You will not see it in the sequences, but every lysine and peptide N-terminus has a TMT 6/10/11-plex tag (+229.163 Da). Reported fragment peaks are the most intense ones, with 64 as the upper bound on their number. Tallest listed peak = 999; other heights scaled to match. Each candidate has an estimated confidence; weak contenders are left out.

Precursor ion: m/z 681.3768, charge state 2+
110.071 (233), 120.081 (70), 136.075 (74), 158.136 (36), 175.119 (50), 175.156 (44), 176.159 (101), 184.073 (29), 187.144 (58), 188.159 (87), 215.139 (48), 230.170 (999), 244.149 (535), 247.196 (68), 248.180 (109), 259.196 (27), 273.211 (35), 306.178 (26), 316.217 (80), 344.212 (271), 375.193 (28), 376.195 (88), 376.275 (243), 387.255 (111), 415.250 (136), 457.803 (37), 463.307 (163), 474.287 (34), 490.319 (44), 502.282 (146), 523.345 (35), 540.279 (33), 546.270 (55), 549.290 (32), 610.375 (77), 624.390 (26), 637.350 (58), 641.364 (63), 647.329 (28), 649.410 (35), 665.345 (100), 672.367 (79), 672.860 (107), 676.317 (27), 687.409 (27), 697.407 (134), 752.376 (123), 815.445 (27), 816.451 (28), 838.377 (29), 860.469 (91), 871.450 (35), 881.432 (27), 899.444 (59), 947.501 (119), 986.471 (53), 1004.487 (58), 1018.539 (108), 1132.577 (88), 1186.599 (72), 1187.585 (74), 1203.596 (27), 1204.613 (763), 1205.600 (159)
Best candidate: NASYSFSK
Chance of being right: 0.99
PTMs: only the fixed ones
Matched intensity: 51%
Bond coverage: 7 of 7
Protein match: Sel1 repeat-containing protein, putative (PF3D7_0204100, Q9TY98)
Precursor neutral mass: 1360.739 Da
Ion assignments: {"imm(F)": 120.081, "imm(Y)": 136.075, "intact tag": 230.170, "a1": 316.217, "b1": 344.212, "y1": 376.275, "a2": 387.255, "b2": 415.250, "y2": 463.307, "a3": 474.287, "b3": 502.282, "y3": 610.375, "a4": 637.350, "b4-18": 647.329, "b4": 665.345, "precursor-18^2+": 672.367, "precursor-17^2+": 672.860, "y4": 697.407, "b5": 752.376, "y5": 860.469, "a6": 871.450, "b6-18": 881.432, "b6": 899.444, "y6": 947.501, "b7": 986.471, "y7": 1018.539}

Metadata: The analysed material came from Plasmodium falciparum. The protease used was trypsin.